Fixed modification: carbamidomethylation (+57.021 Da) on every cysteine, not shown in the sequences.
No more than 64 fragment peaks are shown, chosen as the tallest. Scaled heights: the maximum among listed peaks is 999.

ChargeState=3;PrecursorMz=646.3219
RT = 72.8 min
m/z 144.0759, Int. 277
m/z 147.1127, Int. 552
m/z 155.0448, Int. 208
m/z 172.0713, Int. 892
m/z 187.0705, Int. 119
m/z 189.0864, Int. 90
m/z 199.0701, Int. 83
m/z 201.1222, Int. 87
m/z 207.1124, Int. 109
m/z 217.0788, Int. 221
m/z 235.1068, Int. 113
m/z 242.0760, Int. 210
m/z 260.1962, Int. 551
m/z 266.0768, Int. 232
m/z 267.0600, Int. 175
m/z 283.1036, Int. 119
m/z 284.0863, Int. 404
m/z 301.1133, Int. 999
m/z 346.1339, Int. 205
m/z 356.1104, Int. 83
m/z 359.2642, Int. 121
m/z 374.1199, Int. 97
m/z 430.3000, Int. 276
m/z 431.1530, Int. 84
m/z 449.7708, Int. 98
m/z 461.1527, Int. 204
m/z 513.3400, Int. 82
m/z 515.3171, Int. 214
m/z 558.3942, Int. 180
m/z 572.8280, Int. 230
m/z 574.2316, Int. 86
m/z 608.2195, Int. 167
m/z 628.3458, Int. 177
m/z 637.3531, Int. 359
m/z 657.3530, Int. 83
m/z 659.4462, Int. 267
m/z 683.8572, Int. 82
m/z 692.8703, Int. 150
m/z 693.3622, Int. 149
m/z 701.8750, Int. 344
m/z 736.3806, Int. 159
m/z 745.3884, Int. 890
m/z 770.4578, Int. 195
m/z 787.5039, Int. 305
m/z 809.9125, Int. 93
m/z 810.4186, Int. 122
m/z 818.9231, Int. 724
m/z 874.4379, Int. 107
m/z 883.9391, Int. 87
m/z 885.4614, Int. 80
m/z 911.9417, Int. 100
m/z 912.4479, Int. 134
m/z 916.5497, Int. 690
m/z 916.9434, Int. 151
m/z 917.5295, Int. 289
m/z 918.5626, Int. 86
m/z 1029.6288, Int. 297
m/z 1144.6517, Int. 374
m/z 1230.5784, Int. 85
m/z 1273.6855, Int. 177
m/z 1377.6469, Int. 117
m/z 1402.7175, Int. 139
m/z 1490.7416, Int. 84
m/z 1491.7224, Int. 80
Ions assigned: 144.0759 a2, 147.1127 y1, 155.0448 b2-NH3, 172.0713 b2, 187.0705 internal GE, 207.1124 internal FS-CO, 235.1068 internal FS, 260.1962 y2, 283.1036 b3-H2O, 284.0863 b3-NH3, 301.1133 b3, 356.1104 internal EED-H2O, 359.2642 y3, 374.1199 internal EED, 430.3000 y4, 431.1530 b4-NH3, 449.7708 y8-H2O++, 461.1527 internal SEED, 515.3171 y9++, 558.3942 y5, 572.8280 y10++, 628.3458 y11-H2O++, 637.3531 y11++, 659.4462 y6, 692.8703 y12-H2O++, 693.3622 y12-NH3++, 701.8750 y12++, 736.3806 y13-H2O++, 745.3884 y13++, 787.5039 y7, 809.9125 y14-H2O++, 810.4186 y14-NH3++, 818.9231 y14++, 874.4379 y15-H2O++, 911.9417 y16++, 912.4479 y16++ iso1, 916.5497 y8, 1029.6288 y9, 1144.6517 y10, 1273.6855 y11, 1402.7175 y12
Interpretation: NGEFSEEDIEQTKAVIK (confidence 99%)
Chemical formula: C83H133N21O32; Monoisotopic mass: 1935.9426 Da; Mass error: +0.7 ppm; Bonds covered: 16 of 16; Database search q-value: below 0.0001; Protein: Metalloprotease (BATR1942_06230, A0ABM5LWT2); Residues: 344-360; Organism: Bacillus atrophaeus; Observed mass: 1935.944 Da

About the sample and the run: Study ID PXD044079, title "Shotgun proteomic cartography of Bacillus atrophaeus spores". Taxonomy: Bacillus atrophaeus ATCC 9372. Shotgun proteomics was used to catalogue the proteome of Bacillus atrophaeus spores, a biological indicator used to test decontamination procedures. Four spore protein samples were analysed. The sample: strain: ATCC 9372; material: spores; extract: SDS-PAGE single band, trypsin digest. Protease for the digest: trypsin. Acquired on Q Exactive HF.